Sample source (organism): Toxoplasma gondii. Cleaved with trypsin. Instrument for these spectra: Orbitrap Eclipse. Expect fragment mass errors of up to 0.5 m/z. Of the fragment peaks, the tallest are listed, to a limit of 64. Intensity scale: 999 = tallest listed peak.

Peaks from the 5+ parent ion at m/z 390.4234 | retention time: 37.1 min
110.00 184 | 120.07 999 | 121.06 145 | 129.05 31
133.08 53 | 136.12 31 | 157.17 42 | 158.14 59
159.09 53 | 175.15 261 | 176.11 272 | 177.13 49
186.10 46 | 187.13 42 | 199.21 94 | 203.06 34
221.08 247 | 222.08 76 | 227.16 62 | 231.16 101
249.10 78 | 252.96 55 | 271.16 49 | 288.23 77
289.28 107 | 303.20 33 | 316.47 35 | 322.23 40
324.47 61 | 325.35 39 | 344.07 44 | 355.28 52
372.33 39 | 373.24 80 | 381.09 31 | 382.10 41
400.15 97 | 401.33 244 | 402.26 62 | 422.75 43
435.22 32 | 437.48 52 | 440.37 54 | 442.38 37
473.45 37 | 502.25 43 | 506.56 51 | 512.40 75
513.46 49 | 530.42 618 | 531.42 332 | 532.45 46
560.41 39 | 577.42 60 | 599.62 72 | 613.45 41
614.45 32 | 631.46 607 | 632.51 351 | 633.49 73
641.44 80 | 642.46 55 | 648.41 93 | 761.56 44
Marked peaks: 175.15 [y1+ +R], 303.20 [y2+ +K], 440.37 [y3+ +H], 221.08 [y3++], 577.42 [y4+ +H], 289.28 [y4++], 648.41 [y5+ +A], 761.56 [y6+ +L], 530.42 [y9++ +DAL], 400.15 [y10+++ +H], 227.16 [b2+ +II], 355.28 [b3+ +Q], 199.21 [a2+], 110.00 [immonium H]
Hits: {"IIQPDALHDALLAHHKR": "firm"}
Mods: none
Formula: C87H142N28O23
Calculated mass: 1947.0803 Da
Precursor mass error: +0.2 ppm
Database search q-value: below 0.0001
Protein: CLU central domain-containing protein (TGME49_298010, S8FEI7)
Residues: 1857-1873
Neutral mass: 1947.081 Da